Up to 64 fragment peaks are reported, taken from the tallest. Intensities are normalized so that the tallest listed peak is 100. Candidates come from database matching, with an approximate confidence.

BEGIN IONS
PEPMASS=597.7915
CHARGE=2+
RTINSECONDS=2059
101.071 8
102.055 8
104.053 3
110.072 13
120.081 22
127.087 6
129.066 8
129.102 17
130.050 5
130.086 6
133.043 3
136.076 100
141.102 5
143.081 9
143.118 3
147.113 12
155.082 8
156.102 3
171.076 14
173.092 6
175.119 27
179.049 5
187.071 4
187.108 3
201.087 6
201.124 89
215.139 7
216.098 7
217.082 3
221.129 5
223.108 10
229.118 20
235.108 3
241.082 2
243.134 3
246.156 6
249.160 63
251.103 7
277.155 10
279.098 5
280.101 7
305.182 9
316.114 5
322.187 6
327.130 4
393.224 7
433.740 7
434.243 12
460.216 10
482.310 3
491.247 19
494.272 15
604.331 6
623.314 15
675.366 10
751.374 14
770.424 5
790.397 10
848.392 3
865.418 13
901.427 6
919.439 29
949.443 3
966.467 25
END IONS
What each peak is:
ion	m/z
y1	175.119
y2	246.156
y3	393.224
y4	494.272
y5	623.314
y6	751.374
y7	865.418
y8	966.467
b2	229.118
y7-17	848.392
a2	201.124
Q immonium	101.071
E immonium	102.055
F immonium	120.081
Interpretation: DITNQETFAR (almost certain)
Formula: C50H79N15O19; Precursor error: +0.7 ppm; Share of listed intensity explained: 35%; Bond coverage: 8 of 9; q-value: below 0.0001; Protein match: Ras-related protein Rab-5B (RAB5B, P61020); Organism: Homo sapiens; Neutral mass: 1193.568 Da

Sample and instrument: Biological source: Homo sapiens. Recorded for this sample: material: brain microvessels; extract: tryptic peptides (FASP). Cleaved with trypsin. Mass spectrometer Q Exactive HF, fragmentation HCD.